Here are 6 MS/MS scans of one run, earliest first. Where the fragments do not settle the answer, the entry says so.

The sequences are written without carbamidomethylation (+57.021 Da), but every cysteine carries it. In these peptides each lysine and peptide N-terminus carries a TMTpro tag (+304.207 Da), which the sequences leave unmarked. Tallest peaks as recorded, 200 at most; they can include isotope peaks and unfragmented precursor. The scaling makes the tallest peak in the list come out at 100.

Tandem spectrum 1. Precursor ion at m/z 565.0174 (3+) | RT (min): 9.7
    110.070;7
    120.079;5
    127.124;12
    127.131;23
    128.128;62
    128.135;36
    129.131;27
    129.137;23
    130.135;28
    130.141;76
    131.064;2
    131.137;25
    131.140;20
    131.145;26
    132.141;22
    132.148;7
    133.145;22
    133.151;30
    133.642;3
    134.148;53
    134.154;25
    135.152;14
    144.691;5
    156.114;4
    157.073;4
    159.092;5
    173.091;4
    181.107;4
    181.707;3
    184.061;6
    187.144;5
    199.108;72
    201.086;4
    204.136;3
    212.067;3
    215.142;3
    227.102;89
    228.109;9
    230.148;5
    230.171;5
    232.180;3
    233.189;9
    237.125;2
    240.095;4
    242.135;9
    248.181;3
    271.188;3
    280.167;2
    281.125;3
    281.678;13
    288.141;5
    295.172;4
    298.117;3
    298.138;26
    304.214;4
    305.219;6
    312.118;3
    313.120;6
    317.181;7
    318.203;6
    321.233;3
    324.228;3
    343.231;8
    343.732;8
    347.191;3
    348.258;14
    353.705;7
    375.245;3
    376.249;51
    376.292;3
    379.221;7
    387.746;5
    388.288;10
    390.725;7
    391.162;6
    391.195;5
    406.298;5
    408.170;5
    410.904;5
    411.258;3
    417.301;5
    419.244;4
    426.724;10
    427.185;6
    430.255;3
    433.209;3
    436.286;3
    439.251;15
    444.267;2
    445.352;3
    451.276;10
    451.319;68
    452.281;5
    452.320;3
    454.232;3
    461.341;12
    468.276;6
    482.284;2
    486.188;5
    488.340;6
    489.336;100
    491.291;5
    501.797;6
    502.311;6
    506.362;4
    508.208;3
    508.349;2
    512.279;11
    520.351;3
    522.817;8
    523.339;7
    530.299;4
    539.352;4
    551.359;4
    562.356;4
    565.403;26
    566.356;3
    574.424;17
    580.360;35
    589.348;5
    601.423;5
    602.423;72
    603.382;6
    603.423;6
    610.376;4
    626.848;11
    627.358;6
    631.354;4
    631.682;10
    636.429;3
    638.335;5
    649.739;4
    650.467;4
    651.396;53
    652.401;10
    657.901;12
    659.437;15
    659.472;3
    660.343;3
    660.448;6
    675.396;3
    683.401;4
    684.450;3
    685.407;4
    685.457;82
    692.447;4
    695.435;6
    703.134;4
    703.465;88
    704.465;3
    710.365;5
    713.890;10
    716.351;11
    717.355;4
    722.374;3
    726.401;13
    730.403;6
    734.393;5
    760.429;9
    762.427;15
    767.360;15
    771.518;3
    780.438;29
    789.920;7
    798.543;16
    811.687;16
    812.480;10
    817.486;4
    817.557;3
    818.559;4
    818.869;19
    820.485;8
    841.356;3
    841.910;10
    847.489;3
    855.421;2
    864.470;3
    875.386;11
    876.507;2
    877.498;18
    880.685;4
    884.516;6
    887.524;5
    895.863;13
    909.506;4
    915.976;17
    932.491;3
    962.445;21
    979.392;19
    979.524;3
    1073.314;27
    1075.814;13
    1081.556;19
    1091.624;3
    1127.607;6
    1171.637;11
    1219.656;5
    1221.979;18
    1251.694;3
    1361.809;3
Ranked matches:
1) ALLTIPEAEK [very high, 99%]
Peak identities: 451.319 is y1 +K | 580.360 is y2 +E | 651.396 is y3 +A | 780.438 is y4 +E | 390.725 is y4 2+ | 877.498 is y5 +P | 439.251 is y5 2+ | 1091.624 is y7 +TI | 376.249 is b1 +A | 489.336 is b2 +L | 602.423 is b3 +L | 703.465 is b4 +T | 562.356 is y2-H2O | 281.678 is y2-H2O 2+ | 762.427 is y4-H2O | 685.457 is b4-H2O | 798.543 is b5-H2O | 348.258 is a1 | 461.341 is a2 | 574.424 is a3 | 173.091 is int. EA-CO | 199.108 is int. PE-CO | 201.086 is int. EA | 227.102 is int. PE | 298.138 is int. PEA | 127.124 is reporter ion | 127.131 is reporter ion | 128.128 is reporter ion | 128.135 is reporter ion | 129.131 is reporter ion | 129.137 is reporter ion | 130.135 is reporter ion | 130.141 is reporter ion | 131.137 is reporter ion | 131.140 is reporter ion | 131.145 is reporter ion | 132.141 is reporter ion | 132.148 is reporter ion | 133.145 is reporter ion | 133.151 is reporter ion | 134.148 is reporter ion | 134.154 is reporter ion | 135.152 is reporter ion | 452.320 is y1 isotope | 603.423 is b3 isotope | 652.401 is y3 isotope | 704.465 is b4 isotope

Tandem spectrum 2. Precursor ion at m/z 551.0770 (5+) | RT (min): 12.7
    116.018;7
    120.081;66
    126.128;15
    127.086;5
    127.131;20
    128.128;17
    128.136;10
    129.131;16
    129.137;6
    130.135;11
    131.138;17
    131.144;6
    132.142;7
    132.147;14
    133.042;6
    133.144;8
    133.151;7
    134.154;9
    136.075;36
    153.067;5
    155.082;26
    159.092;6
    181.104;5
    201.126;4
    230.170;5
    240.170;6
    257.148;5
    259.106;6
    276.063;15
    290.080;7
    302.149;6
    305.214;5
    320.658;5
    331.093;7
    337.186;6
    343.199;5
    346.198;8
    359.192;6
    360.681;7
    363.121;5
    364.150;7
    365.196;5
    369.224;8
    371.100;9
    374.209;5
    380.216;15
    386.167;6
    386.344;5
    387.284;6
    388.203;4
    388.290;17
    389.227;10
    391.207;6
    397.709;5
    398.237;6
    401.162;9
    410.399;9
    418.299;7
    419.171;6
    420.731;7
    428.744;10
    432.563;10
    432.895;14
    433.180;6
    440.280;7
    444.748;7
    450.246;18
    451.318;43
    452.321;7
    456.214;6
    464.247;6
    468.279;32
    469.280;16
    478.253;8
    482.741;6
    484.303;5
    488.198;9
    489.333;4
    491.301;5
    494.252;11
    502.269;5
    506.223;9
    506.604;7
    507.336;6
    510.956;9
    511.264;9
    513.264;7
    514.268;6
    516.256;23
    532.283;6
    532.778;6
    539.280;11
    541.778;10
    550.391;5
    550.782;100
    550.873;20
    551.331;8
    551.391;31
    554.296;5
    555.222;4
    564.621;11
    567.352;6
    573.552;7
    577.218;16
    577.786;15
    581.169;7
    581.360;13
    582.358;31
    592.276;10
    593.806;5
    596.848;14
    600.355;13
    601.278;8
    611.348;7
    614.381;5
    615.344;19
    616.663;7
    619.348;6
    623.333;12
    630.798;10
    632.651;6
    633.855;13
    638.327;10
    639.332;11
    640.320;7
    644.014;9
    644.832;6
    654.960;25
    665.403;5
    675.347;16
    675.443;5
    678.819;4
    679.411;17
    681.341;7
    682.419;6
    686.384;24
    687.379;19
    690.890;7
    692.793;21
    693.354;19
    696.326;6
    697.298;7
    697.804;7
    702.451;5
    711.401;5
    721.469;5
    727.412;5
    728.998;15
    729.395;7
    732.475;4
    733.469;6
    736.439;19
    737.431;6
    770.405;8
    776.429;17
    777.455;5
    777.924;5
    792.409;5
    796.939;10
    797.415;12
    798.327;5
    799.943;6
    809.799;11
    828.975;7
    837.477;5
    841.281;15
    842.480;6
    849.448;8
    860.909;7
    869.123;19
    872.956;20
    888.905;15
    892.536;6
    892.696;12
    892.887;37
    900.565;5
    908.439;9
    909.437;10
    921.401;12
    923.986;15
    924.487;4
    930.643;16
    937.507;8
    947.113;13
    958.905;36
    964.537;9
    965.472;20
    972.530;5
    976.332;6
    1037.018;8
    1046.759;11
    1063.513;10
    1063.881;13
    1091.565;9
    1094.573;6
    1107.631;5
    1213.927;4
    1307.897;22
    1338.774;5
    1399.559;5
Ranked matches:
1) YFAYDCEASFPGISTGPMK at M+2 [high, 90%]
Peak identities: 451.318 is y1 +K | 582.358 is y2 +M | 679.411 is y3 +P | 736.439 is y4 +G | 837.477 is y5 +T | 468.279 is b1 +Y | 615.344 is b2 +F | 686.384 is b3 +A | 849.448 is b4 +Y | 440.280 is a1 | 302.149 is int. FPG | 359.192 is int. GIST | 513.264 is int. PGISTG | 120.081 is imm F | 133.042 is imm C(cam) | 136.075 is imm Y | 305.214 is whole tag | 126.128 is reporter ion | 127.131 is reporter ion | 128.128 is reporter ion | 128.136 is reporter ion | 129.131 is reporter ion | 129.137 is reporter ion | 130.135 is reporter ion | 131.138 is reporter ion | 131.144 is reporter ion | 132.142 is reporter ion | 132.147 is reporter ion | 133.144 is reporter ion | 133.151 is reporter ion | 134.154 is reporter ion | 452.321 is y1 isotope | 469.280 is b1 isotope | 514.268 is int. PGISTG isotope

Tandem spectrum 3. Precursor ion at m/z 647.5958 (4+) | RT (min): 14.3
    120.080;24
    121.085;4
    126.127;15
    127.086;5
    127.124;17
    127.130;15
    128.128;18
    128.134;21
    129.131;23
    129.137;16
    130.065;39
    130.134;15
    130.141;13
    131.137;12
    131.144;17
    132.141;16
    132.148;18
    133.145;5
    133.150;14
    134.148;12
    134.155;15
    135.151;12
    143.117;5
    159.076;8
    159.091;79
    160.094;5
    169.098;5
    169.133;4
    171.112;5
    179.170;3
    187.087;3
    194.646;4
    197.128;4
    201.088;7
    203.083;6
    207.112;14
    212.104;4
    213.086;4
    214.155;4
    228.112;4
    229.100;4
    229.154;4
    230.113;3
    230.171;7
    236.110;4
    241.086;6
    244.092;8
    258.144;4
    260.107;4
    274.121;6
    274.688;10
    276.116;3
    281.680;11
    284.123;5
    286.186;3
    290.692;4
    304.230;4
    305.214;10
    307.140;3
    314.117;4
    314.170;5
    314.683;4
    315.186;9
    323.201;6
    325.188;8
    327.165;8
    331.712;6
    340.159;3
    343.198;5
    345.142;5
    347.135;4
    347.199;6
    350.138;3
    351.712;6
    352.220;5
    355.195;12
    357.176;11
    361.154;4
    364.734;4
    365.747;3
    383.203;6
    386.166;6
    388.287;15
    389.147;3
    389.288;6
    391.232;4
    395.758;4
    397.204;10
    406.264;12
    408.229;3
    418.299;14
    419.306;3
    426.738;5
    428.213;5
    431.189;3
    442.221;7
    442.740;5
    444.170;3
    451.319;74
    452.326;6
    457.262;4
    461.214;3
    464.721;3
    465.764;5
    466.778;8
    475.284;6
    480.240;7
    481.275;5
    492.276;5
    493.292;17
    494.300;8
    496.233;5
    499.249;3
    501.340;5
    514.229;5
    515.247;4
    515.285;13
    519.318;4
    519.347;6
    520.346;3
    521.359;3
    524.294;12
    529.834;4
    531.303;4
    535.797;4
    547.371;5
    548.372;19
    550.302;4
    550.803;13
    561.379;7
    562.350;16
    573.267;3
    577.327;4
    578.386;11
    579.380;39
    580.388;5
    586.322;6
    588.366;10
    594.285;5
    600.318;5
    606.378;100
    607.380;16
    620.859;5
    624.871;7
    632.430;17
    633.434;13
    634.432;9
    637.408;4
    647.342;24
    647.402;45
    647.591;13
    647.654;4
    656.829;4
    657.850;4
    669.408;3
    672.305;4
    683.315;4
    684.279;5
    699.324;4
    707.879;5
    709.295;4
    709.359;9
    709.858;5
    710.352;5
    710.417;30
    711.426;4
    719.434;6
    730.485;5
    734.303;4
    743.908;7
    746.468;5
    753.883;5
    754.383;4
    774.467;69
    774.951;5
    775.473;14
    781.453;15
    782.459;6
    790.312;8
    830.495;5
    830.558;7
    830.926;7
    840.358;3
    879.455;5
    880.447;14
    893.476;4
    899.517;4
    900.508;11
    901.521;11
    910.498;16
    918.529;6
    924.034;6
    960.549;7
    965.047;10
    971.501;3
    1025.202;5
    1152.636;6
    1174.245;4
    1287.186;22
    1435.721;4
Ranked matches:
1) TSLPAWSAAMDAGLEAMQK at M+1 [very high, 99%]
Peak identities: 451.319 is y1 +K | 579.380 is y2 +Q | 710.417 is y3 +M | 781.453 is y4 +A | 391.232 is y4 2+ | 910.498 is y5 +E | 406.264 is b1 +T | 493.292 is b2 +S | 606.378 is b3 +L | 774.467 is b5 +PA | 960.549 is b6 +W | 1435.721 is b11 | 562.350 is y2-NH3 | 281.680 is y2-NH3 2+ | 347.199 is y3-NH3 2+ | 893.476 is y5-NH3 | 475.284 is b2-H2O | 588.366 is b3-H2O | 578.386 is a3 | 746.468 is a5 | 647.342 is precursor 4+ | 143.117 is int. GL-CO | 159.076 is int. SA | 169.098 is int. PA | 171.112 is int. GL | 201.088 is int. EA | 203.083 is int. AM | 212.104 is int. SAA-H2O | 230.113 is int. SAA | 244.092 is int. DAG | 260.107 is int. MQ | 274.121 is int. WS | 314.170 is int. LEA | 357.176 is int. DAGL | 361.154 is int. SAAM | 389.147 is int. AAMD | 159.091 is imm W | 305.214 is whole tag | 126.127 is reporter ion | 127.124 is reporter ion | 127.130 is reporter ion | 128.128 is reporter ion | 128.134 is reporter ion | 129.131 is reporter ion | 129.137 is reporter ion | 130.134 is reporter ion | 130.141 is reporter ion | 131.137 is reporter ion | 131.144 is reporter ion | 132.141 is reporter ion | 132.148 is reporter ion | 133.145 is reporter ion | 133.150 is reporter ion | 134.148 is reporter ion | 134.155 is reporter ion | 135.151 is reporter ion | 160.094 is imm W isotope | 452.326 is y1 isotope | 580.388 is y2 isotope | 607.380 is b3 isotope | 647.591 is precursor 4+ isotope | 711.426 is y3 isotope | 775.473 is b5 isotope | 782.459 is y4 isotope

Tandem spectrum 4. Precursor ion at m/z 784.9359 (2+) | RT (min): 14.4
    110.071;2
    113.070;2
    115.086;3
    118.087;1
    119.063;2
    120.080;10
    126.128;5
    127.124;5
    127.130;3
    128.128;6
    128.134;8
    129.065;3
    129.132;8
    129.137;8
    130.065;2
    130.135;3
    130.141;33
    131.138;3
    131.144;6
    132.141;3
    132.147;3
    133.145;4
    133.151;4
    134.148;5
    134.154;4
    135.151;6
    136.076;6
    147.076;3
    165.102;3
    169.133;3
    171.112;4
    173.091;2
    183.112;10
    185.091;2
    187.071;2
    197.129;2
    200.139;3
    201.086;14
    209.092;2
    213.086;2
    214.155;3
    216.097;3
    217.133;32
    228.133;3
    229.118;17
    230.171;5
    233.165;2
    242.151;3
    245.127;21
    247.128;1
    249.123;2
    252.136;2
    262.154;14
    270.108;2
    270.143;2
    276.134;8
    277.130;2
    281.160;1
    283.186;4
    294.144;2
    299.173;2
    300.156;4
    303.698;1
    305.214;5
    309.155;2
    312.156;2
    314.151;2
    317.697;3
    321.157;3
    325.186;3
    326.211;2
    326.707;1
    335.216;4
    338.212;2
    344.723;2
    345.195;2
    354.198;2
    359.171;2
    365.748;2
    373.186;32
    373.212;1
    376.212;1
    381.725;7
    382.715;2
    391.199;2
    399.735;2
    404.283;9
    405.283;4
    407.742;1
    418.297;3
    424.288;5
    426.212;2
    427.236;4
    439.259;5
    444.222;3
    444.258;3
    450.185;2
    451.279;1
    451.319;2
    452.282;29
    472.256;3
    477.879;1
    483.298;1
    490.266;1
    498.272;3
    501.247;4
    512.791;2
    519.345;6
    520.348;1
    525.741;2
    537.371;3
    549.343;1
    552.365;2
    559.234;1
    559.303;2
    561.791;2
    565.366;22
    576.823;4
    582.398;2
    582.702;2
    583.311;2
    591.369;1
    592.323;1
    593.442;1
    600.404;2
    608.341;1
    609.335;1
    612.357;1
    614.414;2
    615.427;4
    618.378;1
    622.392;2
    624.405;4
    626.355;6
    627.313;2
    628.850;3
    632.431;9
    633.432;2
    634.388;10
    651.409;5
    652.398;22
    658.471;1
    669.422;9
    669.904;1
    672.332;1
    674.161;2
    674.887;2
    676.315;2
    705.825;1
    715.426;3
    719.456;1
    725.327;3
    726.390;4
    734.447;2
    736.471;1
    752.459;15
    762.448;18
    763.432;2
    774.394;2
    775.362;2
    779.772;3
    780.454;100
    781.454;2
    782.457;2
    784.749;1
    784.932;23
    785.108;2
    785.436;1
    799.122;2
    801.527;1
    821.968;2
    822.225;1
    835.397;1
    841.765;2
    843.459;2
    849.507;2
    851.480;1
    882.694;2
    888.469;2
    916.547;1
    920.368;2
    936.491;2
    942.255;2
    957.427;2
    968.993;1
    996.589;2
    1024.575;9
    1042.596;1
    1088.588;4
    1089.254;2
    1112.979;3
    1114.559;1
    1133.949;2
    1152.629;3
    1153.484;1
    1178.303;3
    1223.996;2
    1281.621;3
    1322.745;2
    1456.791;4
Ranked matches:
1) FLSQPFQVAEV [very high, 99%]
Peak identities: 118.087 is y1 +V | 247.128 is y2 +E | 452.282 is b1 +F | 565.366 is b2 +L | 652.398 is b3 +S | 780.454 is b4 +Q | 1024.575 is b6 +PF | 1152.629 is b7 +Q | 1322.745 is b9 +VA | 229.118 is y2-H2O | 300.156 is y3-H2O | 634.388 is b3-H2O | 762.448 is b4-H2O | 763.432 is b4-NH3 | 424.288 is a1 | 537.371 is a2 | 624.405 is a3 | 752.459 is a4 | 784.932 is precursor 2+ | 299.173 is int. QVA | 373.186 is int. QPF | 472.256 is int. PFQV | 501.247 is int. QPFQ | 672.332 is int. PFQVAE | 120.080 is imm F | 305.214 is whole tag | 126.128 is reporter ion | 127.124 is reporter ion | 127.130 is reporter ion | 128.128 is reporter ion | 128.134 is reporter ion | 129.132 is reporter ion | 129.137 is reporter ion | 130.135 is reporter ion | 130.141 is reporter ion | 131.138 is reporter ion | 131.144 is reporter ion | 132.141 is reporter ion | 132.147 is reporter ion | 133.145 is reporter ion | 133.151 is reporter ion | 134.148 is reporter ion | 134.154 is reporter ion | 135.151 is reporter ion | 781.454 is b4 isotope | 782.457 is b4 2nd isotope | 785.436 is precursor 2+ isotope

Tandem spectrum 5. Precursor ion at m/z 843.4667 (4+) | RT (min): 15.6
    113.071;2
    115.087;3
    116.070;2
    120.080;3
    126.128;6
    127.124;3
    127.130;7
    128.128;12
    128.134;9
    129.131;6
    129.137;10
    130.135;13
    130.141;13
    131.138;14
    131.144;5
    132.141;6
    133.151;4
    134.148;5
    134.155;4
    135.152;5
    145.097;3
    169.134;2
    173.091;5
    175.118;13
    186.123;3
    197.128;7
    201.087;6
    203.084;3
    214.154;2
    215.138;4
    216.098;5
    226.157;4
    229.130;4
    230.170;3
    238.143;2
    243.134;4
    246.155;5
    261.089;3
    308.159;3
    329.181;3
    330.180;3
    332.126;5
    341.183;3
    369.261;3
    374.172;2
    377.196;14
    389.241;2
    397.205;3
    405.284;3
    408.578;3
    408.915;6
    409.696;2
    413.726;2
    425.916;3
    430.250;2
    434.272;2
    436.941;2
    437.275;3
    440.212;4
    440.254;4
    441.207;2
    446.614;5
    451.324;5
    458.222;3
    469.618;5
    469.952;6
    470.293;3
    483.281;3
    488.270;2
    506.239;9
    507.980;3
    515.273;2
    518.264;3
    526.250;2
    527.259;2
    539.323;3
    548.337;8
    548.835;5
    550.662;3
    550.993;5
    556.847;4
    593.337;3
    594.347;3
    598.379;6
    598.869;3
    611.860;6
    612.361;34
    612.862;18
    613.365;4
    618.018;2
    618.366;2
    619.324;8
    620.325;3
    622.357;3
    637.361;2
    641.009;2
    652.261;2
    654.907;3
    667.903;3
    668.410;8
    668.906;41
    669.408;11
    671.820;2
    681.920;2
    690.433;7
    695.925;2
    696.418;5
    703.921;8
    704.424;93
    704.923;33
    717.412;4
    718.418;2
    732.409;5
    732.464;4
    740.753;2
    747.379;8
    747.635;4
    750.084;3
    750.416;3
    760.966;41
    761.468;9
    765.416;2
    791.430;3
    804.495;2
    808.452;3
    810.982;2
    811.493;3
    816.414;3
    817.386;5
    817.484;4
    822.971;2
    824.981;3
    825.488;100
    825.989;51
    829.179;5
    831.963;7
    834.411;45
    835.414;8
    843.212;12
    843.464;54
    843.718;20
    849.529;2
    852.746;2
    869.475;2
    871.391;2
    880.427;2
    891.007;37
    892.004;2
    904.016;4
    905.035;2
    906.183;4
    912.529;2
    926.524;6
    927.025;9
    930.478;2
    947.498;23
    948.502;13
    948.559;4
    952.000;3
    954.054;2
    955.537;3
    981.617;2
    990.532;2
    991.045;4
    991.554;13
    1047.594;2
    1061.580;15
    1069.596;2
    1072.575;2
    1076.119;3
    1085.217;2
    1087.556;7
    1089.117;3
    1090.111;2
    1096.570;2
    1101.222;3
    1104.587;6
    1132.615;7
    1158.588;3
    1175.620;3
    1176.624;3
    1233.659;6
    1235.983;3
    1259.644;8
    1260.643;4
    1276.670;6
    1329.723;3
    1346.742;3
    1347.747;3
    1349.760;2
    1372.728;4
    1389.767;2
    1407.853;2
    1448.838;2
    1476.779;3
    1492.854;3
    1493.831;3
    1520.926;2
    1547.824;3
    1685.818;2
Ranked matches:
1) KTQEQLALEMAELTARISQ(deam)LEMAR at M+1 [moderate, 80%]
2) KTQEQLALEMAELTARISQLEMAR at M+2 [very low, 5%]
Peak identities (best match): 175.118 is y1 +R | 246.155 is y2 +A | 377.196 is y3 +M | 506.239 is y4 +E | 619.324 is y5 +L | 1104.587 is y9 | 1175.620 is y10 +A | 1276.670 is y11 +T | 369.261 is b1 2+ +K | 548.337 is b4 2+ +TQE | 612.361 is b5 2+ +Q | 668.906 is b6 2+ +L | 1407.853 is b7 +A | 704.424 is b7 2+ | 1520.926 is b8 +L | 760.966 is b8 2+ | 825.488 is b9 2+ +E | 891.007 is b10 2+ +M | 926.524 is b11 2+ +A | 991.045 is b12 2+ +E | 1047.594 is b13 2+ +L | 955.537 is b20 3+ | 229.130 is y2-NH3 | 817.386 is y7-H2O | 930.478 is y8-H2O | 1087.556 is y9-NH3 | 1158.588 is y10-NH3 | 1259.644 is y11-NH3 | 1372.728 is y12-NH3 | 539.323 is b4-H2O 2+ | 1089.117 is b14-H2O 2+ | 843.212 is precursor 4+ | 145.097 is int. TA-CO | 173.091 is int. TA | 197.128 is int. LT-H2O | 201.087 is int. AE | 203.084 is int. MA | 215.138 is int. LT | 243.134 is int. LE | 261.089 is int. EM | 332.126 is int. EMA | 374.172 is int. LEM | 126.128 is reporter ion | 127.124 is reporter ion | 127.130 is reporter ion | 128.128 is reporter ion | 128.134 is reporter ion | 129.131 is reporter ion | 129.137 is reporter ion | 130.135 is reporter ion | 130.141 is reporter ion | 131.138 is reporter ion | 131.144 is reporter ion | 132.141 is reporter ion | 133.151 is reporter ion | 134.148 is reporter ion | 134.155 is reporter ion | 135.152 is reporter ion | 548.835 is b4 2+ isotope | 612.862 is b5 2+ isotope | 613.365 is b5 2+ 2nd isotope | 620.325 is y5 isotope | 669.408 is b6 2+ isotope | 704.923 is b7 2+ isotope | 761.468 is b8 2+ isotope | 825.989 is b9 2+ isotope | 843.464 is precursor 4+ isotope | 843.718 is precursor 4+ 2nd isotope | 927.025 is b11 2+ isotope | 991.554 is b12 2+ isotope | 1176.624 is y10 isotope | 1260.643 is y11-NH3 isotope

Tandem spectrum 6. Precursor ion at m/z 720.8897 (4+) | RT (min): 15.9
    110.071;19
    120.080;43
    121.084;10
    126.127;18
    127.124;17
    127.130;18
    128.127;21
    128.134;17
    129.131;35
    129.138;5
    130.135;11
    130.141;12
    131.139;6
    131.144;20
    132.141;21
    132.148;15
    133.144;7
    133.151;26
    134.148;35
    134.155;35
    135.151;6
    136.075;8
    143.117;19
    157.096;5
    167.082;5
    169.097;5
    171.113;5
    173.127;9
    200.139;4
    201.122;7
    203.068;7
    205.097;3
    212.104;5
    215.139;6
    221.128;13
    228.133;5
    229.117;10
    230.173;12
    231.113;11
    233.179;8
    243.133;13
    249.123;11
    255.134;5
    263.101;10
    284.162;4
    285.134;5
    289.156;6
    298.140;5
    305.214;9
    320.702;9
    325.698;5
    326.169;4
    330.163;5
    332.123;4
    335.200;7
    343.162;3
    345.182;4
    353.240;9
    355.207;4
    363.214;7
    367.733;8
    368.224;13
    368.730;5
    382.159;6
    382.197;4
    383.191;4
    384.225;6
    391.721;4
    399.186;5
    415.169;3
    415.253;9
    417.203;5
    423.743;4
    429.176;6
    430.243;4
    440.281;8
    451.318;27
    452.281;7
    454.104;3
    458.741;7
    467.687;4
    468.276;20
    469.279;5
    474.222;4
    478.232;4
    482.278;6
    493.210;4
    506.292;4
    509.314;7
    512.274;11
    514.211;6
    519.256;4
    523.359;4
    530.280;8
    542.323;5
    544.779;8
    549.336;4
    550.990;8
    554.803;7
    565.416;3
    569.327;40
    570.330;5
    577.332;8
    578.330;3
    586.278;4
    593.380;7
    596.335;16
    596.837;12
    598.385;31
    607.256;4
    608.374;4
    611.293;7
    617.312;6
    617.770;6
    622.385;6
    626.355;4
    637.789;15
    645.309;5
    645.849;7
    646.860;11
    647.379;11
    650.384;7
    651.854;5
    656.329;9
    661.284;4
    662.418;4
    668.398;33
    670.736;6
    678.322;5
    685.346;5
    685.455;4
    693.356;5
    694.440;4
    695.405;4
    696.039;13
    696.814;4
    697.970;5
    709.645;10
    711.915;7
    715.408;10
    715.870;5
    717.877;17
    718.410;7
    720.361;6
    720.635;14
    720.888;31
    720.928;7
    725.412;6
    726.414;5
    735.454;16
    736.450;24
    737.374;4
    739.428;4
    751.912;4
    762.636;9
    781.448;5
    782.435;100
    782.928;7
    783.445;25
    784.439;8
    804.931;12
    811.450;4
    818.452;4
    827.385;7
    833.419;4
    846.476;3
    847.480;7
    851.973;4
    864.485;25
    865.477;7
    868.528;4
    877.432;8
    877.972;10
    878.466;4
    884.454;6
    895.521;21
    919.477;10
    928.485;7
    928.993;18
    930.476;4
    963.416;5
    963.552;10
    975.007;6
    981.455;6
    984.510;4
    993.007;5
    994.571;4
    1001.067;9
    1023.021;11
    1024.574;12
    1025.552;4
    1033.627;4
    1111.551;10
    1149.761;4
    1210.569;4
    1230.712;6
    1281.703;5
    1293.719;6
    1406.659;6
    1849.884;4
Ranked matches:
1) YTVGGLETFDSLTDLVEHFK at M+1 [very high, 99%]
Peak identities: 451.318 is y1 +K | 598.385 is y2 +F | 735.454 is y3 +H | 368.224 is y3 2+ | 864.485 is y4 +E | 963.552 is y5 +V | 482.278 is y5 2+ | 596.335 is y7 2+ +DL | 646.860 is y8 2+ +T | 877.972 is y12 2+ | 928.485 is y13 2+ +T | 993.007 is y14 2+ +E | 468.276 is b1 +Y | 569.327 is b2 +T | 668.398 is b3 +V | 725.412 is b4 +G | 782.435 is b5 +G | 895.521 is b6 +L | 1024.574 is b7 +E | 718.410 is y3-NH3 | 846.476 is y4-H2O | 423.743 is y4-H2O 2+ | 919.477 is y13-H2O 2+ | 984.510 is y14-NH3 2+ | 650.384 is b3-H2O | 440.281 is a1 | 720.635 is precursor 4+ | 143.117 is int. GL-CO | 157.096 is int. VG | 171.113 is int. GL | 173.127 is int. TV-CO | 201.122 is int. TV | 215.139 is int. LT | 221.128 is int. TF-CO | 228.133 is int. GGL | 229.117 is int. DL | 231.113 is int. TF-H2O | 243.133 is int. LE | 249.123 is int. TF | 263.101 is int. FD | 285.134 is int. HF | 330.163 is int. LTD | 110.071 is imm H | 120.080 is imm F | 136.075 is imm Y | 305.214 is whole tag | 126.127 is reporter ion | 127.124 is reporter ion | 127.130 is reporter ion | 128.127 is reporter ion | 128.134 is reporter ion | 129.131 is reporter ion | 129.138 is reporter ion | 130.135 is reporter ion | 130.141 is reporter ion | 131.139 is reporter ion | 131.144 is reporter ion | 132.141 is reporter ion | 132.148 is reporter ion | 133.144 is reporter ion | 133.151 is reporter ion | 134.148 is reporter ion | 134.155 is reporter ion | 135.151 is reporter ion | 121.084 is imm F isotope | 469.279 is b1 isotope | 570.330 is b2 isotope | 596.837 is y7 2+ isotope | 720.888 is precursor 4+ isotope | 726.414 is b4 isotope | 783.445 is b5 isotope | 847.480 is y4-H2O isotope | 878.466 is y12 2+ isotope | 928.993 is y13 2+ isotope

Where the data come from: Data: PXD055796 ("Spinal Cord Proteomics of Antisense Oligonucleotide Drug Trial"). Source organism: Homo sapiens. Protease: trypsin. Fragment spectra were generated by HCD and measured on Orbitrap Astral.